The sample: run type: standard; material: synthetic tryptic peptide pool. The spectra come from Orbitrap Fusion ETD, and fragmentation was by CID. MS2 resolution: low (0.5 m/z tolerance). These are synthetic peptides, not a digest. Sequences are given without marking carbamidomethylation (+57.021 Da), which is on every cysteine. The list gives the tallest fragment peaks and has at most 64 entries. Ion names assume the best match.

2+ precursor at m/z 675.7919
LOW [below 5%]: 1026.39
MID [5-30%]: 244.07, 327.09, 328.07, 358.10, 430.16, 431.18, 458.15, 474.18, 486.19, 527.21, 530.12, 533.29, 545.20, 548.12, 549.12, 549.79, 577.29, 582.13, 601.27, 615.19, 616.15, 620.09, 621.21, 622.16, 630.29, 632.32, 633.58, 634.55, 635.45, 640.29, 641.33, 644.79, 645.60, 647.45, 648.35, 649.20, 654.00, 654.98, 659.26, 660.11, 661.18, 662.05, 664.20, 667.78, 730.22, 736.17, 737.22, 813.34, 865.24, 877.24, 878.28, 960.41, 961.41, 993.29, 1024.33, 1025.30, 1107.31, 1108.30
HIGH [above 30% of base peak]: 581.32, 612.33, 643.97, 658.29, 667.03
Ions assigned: 244.07 is y2 +PK, 358.10 is y3 +N, 486.19 is y4 +Q, 615.19 is y5 +E, 730.22 is y6 +D, 877.24 is y7 +M[Oxidation], 1024.33 is y8 +F, 581.32 is y9^2 +H, 327.09 is b2 +[Acetyl]-FH, 474.18 is b3 +F, 621.21 is b4 +M[Oxidation], 736.17 is b5 +D, 865.24 is b6 +E, 993.29 is b7 +Q, 1107.31 is b8 +N, 667.03 is precursor-H2O^2, 616.15 is y5+i, 878.28 is y7+i, 1025.30 is y8+i, 1108.30 is b8+i
Candidate: [Acetyl]-FHFM[Oxidation]DEQNPK
Estimated probability: 85%
Modified residues: acetylation on the N-terminus and oxidation on M4; Formula: C60H83N15O19S; Calculated mass: 1349.5710 Da; Precursor mass error: -1.3 ppm; Share of listed intensity explained: 39%; Bond coverage: 8 of 9; Observed mass: 1349.569 Da; Stretches of unproven order: P9-K10